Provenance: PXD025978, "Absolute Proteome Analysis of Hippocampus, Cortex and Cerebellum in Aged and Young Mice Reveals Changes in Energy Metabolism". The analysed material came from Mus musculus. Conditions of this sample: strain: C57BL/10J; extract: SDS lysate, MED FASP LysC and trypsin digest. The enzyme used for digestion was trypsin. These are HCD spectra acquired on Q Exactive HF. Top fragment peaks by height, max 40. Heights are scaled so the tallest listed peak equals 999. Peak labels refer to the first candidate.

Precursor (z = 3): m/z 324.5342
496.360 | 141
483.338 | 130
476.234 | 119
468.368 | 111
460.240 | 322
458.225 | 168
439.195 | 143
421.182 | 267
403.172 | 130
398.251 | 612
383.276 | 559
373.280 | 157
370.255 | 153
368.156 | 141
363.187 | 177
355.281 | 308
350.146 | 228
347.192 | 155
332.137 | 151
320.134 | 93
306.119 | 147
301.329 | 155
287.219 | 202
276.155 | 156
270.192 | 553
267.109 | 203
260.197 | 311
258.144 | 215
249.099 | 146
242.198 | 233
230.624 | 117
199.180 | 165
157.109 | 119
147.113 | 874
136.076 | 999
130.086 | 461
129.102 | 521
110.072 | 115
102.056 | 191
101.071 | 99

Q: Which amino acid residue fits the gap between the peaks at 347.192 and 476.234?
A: Taking the difference yields 129.042, in agreement with glutamate (E), residue mass 129.043.

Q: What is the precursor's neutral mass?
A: It comes to 970.581 Da, via (m/z − 1.00728) × 3.

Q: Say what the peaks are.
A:
ion	m/z
y1	147.113
y2	276.155
y3	347.192
y4	476.234
b2	270.192
b3	383.276
b4	496.360
y1-H2O	129.102
y1-NH3	130.086
y2-H2O	258.144
y4-H2O	458.225
a2	242.198
a3	355.281
a4	468.368
Imm-E	102.056

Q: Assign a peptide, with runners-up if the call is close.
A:
1. RIILEAEK (confidence 0.99)

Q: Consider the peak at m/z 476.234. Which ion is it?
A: That's y4 at m/z 476.234, in other words the last 4 residues (EAEK), charge 1+.

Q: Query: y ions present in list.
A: y1, y2, y3 and y4.

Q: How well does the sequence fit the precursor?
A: Using the theoretical m/z of 324.5343, one obtains an error of -0.4 ppm.